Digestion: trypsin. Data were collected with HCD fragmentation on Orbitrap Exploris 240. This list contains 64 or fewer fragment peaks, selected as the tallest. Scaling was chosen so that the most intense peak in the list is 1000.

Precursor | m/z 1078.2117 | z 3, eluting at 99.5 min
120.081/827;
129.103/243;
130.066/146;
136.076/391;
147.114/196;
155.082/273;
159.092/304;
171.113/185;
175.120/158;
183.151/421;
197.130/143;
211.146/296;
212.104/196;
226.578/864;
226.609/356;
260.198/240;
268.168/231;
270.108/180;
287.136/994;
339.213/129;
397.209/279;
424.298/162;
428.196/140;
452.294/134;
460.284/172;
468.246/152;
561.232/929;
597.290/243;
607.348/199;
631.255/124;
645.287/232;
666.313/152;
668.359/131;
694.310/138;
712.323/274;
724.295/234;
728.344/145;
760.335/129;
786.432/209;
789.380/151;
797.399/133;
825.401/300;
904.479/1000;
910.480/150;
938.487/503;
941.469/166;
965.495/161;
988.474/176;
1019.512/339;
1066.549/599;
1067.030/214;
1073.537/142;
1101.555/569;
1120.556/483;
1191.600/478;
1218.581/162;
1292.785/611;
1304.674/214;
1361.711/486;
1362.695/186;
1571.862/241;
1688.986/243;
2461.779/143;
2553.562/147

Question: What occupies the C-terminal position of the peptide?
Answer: That is lysine (K).

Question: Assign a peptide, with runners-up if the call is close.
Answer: PLGEAEDLLYPGGSFDPLGLATDPEAFAELK
Confidence in the match: 0.99

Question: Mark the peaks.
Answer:
y1 147.114
y2 260.198
y4 460.284
y5 607.348
y8 904.479
y9 1019.512
y10 1120.556
y11 1191.600
y12 1304.674
y13 1361.711
y15 1571.862
y15++ 786.432
y21++ 1066.549
b2 211.146
b3 268.168
b4 397.209
b5 468.246
b6 597.290
b7 712.323
b8 825.401
b9 938.487
b10 1101.555
y1-H2O 129.103
b7-H2O 694.310
a2 183.151
int(PG) 155.082
int(LG) 171.113
int(PGG) 212.104
int(PGGSFD) 561.232
immonium F 120.081
immonium Y 136.076

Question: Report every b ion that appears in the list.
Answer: b2, b3, b4, b5, b6, b7, b8, b9 and b10.

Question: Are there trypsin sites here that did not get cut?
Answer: Count: 0.

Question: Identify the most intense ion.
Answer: m/z 904.479 represents y8, namely the last 8 residues (PEAFAELK), charge 1+.

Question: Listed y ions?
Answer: y1, y2, y4, y5, y8, y9, y10, y11, y12, y13, y15 and y21.